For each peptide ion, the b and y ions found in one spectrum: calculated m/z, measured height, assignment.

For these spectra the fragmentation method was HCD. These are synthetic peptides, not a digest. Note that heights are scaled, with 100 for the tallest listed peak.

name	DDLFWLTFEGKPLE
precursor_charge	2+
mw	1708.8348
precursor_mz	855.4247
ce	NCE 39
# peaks
148.060 ... 5 <y1>
231.061 ... 48 <b2>
261.145 ... 15 <y2>
344.145 ... 100 <b3>
358.197 ... 60 <y3>
486.292 ... 10 <y4>
491.214 ... 14 <b4>
543.314 ... 13 <y5>
672.356 ... 6 <y6>
677.293 ... 10 <b5>
790.377 ... 2 <b6>
819.425 ... 3 <y7>
920.472 ... 5 <y8>
1033.556 ... 3 <y9>
1219.636 ... 1 <y10>

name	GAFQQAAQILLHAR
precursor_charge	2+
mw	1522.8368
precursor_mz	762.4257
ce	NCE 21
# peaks
175.119 ... 53 <y1>
246.156 ... 45 <y2>
276.134 ... 51 <b3>
383.215 ... 95 <y3>
404.193 ... 55 <b4>
496.299 ... 73 <y4>
532.251 ... 30 <b5>
560.833 ... 30 <y10 2+>
603.289 ... 43 <b6>
609.383 ... 68 <y5>
624.862 ... 67 <y11 2+>
674.326 ... 28 <b7>
698.396 ... 98 <y12 2+>
802.384 ... 39 <b8>
850.526 ... 52 <y7>
915.468 ... 51 <b9>
921.563 ... 100 <y8>
992.600 ... 87 <y9>
1028.552 ... 65 <b10>
1120.659 ... 79 <y10>
1141.636 ... 38 <b11>
1278.695 ... 37 <b12>
1349.732 ... 17 <b13>

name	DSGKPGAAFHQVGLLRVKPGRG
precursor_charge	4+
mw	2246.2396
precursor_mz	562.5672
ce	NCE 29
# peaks
203.066 ... 2 <b2>
388.183 ... 2 <b4>
472.956 ... 13 <y13 3+>
484.733 ... 4 <b10 2+>
485.235 ... 3 <b5>
521.979 ... 3 <y14 3+>
526.838 ... 10 <y10 2+>
545.658 ... 2 <y15 3+>
548.762 ... 5 <b11 2+>
569.337 ... 2 <y16 3+>
576.372 ... 19 <y11 2+>
588.344 ... 8 <y17 3+>
598.296 ... 2 <b12 2+>
613.378 ... 1 <y6>
620.695 ... 100 <y18 3+>
621.351 ... 46 <b18 3+>
640.401 ... 27 <y12 2+>
663.394 ... 2 <y19 3+>
682.401 ... 4 <y20 3+>
684.331 ... 3 <b8>
708.931 ... 13 <y13 2+>
782.465 ... 4 <y14 2+>
817.984 ... 2 <y15 2+>
831.400 ... 5 <b9>
882.013 ... 2 <y17 2+>
930.539 ... 2 <y18 2+>

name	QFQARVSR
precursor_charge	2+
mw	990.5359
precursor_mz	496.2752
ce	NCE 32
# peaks
175.119 ... 100 <y1>
262.151 ... 10 <y2>
276.134 ... 6 <b2>
316.169 ... 13 <b5 2+>
409.219 ... 8 <b7 2+>
631.331 ... 47 <b5>
730.399 ... 47 <b6>
817.432 ... 41 <b7>

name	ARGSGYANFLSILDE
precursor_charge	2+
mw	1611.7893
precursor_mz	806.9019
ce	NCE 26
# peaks
148.060 ... 28 <y1>
228.146 ... 5 <b2>
263.087 ... 92 <y2>
372.199 ... 3 <b4>
376.171 ... 100 <y3>
389.186 ... 3 <b8 2+>
462.720 ... 38 <b9 2+>
489.255 ... 23 <y4>
519.262 ... 43 <b10 2+>
562.778 ... 69 <b11 2+>
576.288 ... 31 <y5>
592.284 ... 16 <b6>
619.320 ... 36 <b12 2+>
663.321 ... 18 <b7>
675.862 ... 21 <b13 2+>
689.372 ... 11 <y6>
733.375 ... 23 <b14 2+>
777.364 ... 30 <b8>
836.440 ... 3 <y7>
924.432 ... 39 <b9>
1021.520 ... 2 <y9>
1037.516 ... 89 <b10>
1124.548 ... 54 <b11>
1237.632 ... 92 <b12>
1350.716 ... 28 <b13>
1465.743 ... 3 <b14>

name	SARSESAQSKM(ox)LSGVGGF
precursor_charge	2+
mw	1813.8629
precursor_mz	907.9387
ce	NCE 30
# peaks
166.086 ... 16 <y1>
280.129 ... 21 <y3>
315.178 ... 14 <b3>
379.198 ... 9 <y4>
523.251 ... 29 <y6>
531.252 ... 31 <b5>
590.275 ... 12 <b11 2+>
618.284 ... 17 <b6>
636.335 ... 27 <y7>
646.817 ... 19 <b12 2+>
689.321 ... 35 <b7>
690.333 ... 28 <b13 2+>
718.844 ... 11 <b14 2+>
768.378 ... 35 <b15 2+>
796.888 ... 31 <b16 2+>
817.380 ... 100 <b8>
825.399 ... 24 <b17 2+>
904.412 ... 47 <b9>
1032.507 ... 65 <b10>
1179.542 ... 26 <b11>
1292.626 ... 17 <b12>

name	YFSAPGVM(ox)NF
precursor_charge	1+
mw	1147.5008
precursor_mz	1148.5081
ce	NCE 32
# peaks
166.086 ... 2 <y1>
280.129 ... 2 <y2>
311.139 ... 6 <b2>
398.171 ... 5 <b3>
427.165 ... 17 <y3>
526.233 ... 2 <y4>
583.254 ... 1 <y5>
680.307 ... 100 <y6>
722.351 ... 2 <b7>
751.344 ... 7 <y7>
869.386 ... 1 <b8>

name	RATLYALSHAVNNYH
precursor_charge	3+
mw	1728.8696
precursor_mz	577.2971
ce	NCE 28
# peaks
156.077 ... 100 <y1>
303.174 ... 2 <b5 2+>
319.140 ... 11 <y2>
338.692 ... 8 <b6 2+>
395.235 ... 3 <b7 2+>
427.699 ... 36 <y7 2+>
433.183 ... 3 <y3>
438.751 ... 5 <b8 2+>
442.277 ... 7 <b4>
471.215 ... 21 <y8 2+>
507.280 ... 42 <b9 2+>
527.757 ... 5 <y9 2+>
542.799 ... 57 <b10 2+>
547.226 ... 15 <y4>
563.275 ... 3 <y10 2+>
592.333 ... 25 <b11 2+>
605.341 ... 14 <b5>
646.294 ... 29 <y5>
649.354 ... 28 <b12 2+>
676.378 ... 40 <b6>
706.376 ... 79 <b13 2+>
717.331 ... 48 <y6>
787.907 ... 64 <b14 2+>
789.462 ... 27 <b7>
854.390 ... 14 <y7>
876.494 ... 43 <b8>
941.422 ... 11 <y8>
1013.553 ... 4 <b9>
1084.590 ... 2 <b10>

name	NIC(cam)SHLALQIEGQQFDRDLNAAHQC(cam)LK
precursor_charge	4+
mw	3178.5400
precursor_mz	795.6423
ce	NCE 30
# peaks
147.113 ... 9 <y1>
228.134 ... 13 <b2>
260.197 ... 2 <y2>
343.176 ... 3 <y5 2+>
388.165 ... 3 <b3>
398.692 ... 2 <b7 2+>
420.228 ... 7 <y3>
455.234 ... 6 <b8 2+>
471.235 ... 2 <y8 2+>
519.263 ... 15 <b9 2+>
548.286 ... 8 <y4>
575.805 ... 2 <b10 2+>
612.256 ... 3 <b5>
634.308 ... 7 <y16 3+>
663.341 ... 3 <y11 2+>
677.322 ... 7 <y17 3+>
685.345 ... 13 <y5>
715.016 ... 2 <y18 3+>
720.854 ... 3 <y12 2+>
725.340 ... 11 <b6>
756.382 ... 4 <y6>
794.388 ... 12 <y13 2+>
795.397 ... 100 <y20 3+>
858.418 ... 14 <y14 2+>
902.457 ... 3 <y23 3+>
909.461 ... 21 <b8>
922.447 ... 7 <y15 2+>
931.468 ... 9 <y24 3+>
941.462 ... 4 <y8>
950.958 ... 42 <y16 2+>
984.812 ... 17 <y25 3+>
1015.479 ... 42 <y17 2+>
1037.520 ... 23 <b9>
1063.508 ... 7 <b18 2+>
1072.021 ... 21 <y18 2+>
1136.050 ... 7 <y19 2+>
1150.604 ... 3 <b10>

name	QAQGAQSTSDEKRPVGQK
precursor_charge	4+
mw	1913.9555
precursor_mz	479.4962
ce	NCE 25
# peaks
147.113 ... 2 <y1>
200.103 ... 14 <b2>
314.522 ... 2 <y8 3+>
328.162 ... 5 <b3>
381.875 ... 4 <y10 3+>
385.183 ... 7 <b4>
406.759 ... 6 <y7 2+>
415.558 ... 8 <y11 3+>
444.569 ... 23 <y12 3+>
456.220 ... 11 <b5>
471.280 ... 7 <y8 2+>
487.255 ... 19 <y13 3+>
510.934 ... 7 <y14 3+>
528.314 ... 2 <y5>
528.793 ... 10 <y9 2+>
529.941 ... 48 <y15 3+>
572.309 ... 47 <y10 2+>
572.627 ... 11 <y16 3+>
584.279 ... 4 <b6>
590.291 ... 2 <b17 3+>
596.306 ... 3 <y17 3+>
622.833 ... 40 <y11 2+>
666.349 ... 100 <y12 2+>
730.379 ... 15 <y13 2+>
794.408 ... 5 <y15 2+>

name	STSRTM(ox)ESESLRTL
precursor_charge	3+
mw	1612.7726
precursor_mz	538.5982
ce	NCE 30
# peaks
132.102 ... 10 <y1>
189.087 ... 27 <b2>
233.150 ... 6 <y2>
295.187 ... 5 <y5 2+>
389.251 ... 11 <y3>
405.177 ... 9 <b7 2+>
432.220 ... 5 <b4>
448.693 ... 10 <b8 2+>
502.335 ... 19 <y4>
533.268 ... 9 <b5>
589.367 ... 76 <y5>
669.838 ... 9 <y11 2+>
680.303 ... 10 <b6>
691.322 ... 4 <b12 2+>
713.354 ... 100 <y12 2+>
718.409 ... 43 <y6>
763.878 ... 17 <y13 2+>
805.441 ... 22 <y7>
809.346 ... 11 <b7>
896.378 ... 5 <b8>
934.484 ... 7 <y8>
1025.420 ... 4 <b9>